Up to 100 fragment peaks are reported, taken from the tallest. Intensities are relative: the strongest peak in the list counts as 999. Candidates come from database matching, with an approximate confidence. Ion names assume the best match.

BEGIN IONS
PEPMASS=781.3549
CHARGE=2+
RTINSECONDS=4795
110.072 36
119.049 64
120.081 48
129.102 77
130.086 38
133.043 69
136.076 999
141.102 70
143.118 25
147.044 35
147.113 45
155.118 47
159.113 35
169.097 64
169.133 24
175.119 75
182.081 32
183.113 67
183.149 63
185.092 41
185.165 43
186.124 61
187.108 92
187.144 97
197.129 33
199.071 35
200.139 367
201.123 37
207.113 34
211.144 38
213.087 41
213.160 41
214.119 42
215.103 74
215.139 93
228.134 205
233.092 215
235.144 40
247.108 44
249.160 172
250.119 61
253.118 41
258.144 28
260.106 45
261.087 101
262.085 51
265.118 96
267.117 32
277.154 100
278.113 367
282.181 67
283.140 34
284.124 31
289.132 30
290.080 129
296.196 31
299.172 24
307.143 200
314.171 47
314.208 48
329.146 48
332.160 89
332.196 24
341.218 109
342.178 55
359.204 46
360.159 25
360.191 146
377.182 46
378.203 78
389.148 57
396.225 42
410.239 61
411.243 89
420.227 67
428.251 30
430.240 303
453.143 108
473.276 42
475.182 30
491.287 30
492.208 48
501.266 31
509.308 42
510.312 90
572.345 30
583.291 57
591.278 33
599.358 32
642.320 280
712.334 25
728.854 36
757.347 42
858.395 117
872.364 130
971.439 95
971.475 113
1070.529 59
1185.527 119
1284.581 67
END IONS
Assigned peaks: 147.113 -> y1 +K; 307.143 -> y2 +C(+57.02); 420.227 -> y3 +I; 583.291 -> y4 +Y; 712.334 -> y5 +E; 872.364 -> y6 +C(+57.02); 971.439 -> y7 +V; 1185.527 -> y9 +DV; 278.113 -> b2 +YN; 377.182 -> b3 +V; 492.208 -> b4 +D; 591.278 -> b5 +V; 129.102 -> y1-H2O; 130.086 -> y1-NH3; 289.132 -> y2-H2O; 260.106 -> b2-H2O; 261.087 -> b2-NH3; 360.159 -> b3-NH3; 475.182 -> b4-NH3; 250.119 -> a2; 314.171 -> int(VDV); 329.146 -> int(NVD); 389.148 -> int(VC(+57.02)E); 453.143 -> int(C(+57.02)EY); 133.043 -> immonium C(cam); 136.076 -> immonium Y
Peptide matches:
#1 YNVDVVC(+57.02)EYIC(+57.02)K: confident
Chemical formula: C68H104N16O22S2
Calculated mass: 1560.6953 Da
Bond coverage: 10 of 11
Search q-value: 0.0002
Order not shown by the fragments: Y1-N2

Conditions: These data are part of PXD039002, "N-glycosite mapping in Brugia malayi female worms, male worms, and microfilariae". Organism of origin: Brugia malayi. Conditions of this sample: material: microfilariae; time: microfilariae; treatment: PNGase F deglycosylation in 18O water; extract: total tryptic peptides (no enrichment). Protein digestion was performed with trypsin. The measurements used Q Exactive as the mass spectrometer and HCD for fragmentation.